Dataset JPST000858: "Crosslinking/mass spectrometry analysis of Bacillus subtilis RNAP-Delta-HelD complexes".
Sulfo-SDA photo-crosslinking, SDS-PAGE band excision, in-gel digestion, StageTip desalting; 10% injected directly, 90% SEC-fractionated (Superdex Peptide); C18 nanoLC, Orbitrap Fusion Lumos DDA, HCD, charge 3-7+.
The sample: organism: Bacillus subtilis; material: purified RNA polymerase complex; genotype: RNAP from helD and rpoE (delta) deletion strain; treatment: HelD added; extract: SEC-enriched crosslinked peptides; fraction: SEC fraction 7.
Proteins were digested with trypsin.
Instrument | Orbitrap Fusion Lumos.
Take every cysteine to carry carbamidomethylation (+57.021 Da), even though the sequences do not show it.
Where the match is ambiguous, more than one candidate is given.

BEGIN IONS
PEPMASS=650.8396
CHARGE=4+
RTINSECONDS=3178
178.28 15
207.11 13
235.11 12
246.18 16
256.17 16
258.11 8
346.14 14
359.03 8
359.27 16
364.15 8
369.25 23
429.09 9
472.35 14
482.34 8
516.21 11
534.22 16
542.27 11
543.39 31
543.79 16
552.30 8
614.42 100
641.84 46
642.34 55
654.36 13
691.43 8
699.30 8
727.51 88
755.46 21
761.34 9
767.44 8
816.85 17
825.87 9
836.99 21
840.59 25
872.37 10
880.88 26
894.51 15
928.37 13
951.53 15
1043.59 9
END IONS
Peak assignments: 246.18 y2, 359.27 y3, 472.35 y4, 543.39 y5, 614.42 y6, 727.51 y7, 840.59 y8, 691.43 y12^2, 755.46 y13^2, 836.99 y14^2, 894.51 y15^2, 951.53 y16^2, 235.11 b2, 364.15 b3, 699.30 b6, 928.37 b8, 816.85 b13^2, 880.88 b14^2, 346.14 b3-H2O, 534.22 b5-H2O, 872.37 b14-NH3^2, 207.11 a2, 256.17 int LAA, 258.11 int EQ, 369.25 int LLAA, 542.27 int QREQ
Leading candidate: FSESTFNDYQREQQLLAAIIVK - very high
PTMs: none
Chemical formula: C117H182N30O37
Share of listed intensity explained: 72%
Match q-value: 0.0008
Measured neutral mass: 2599.329 Da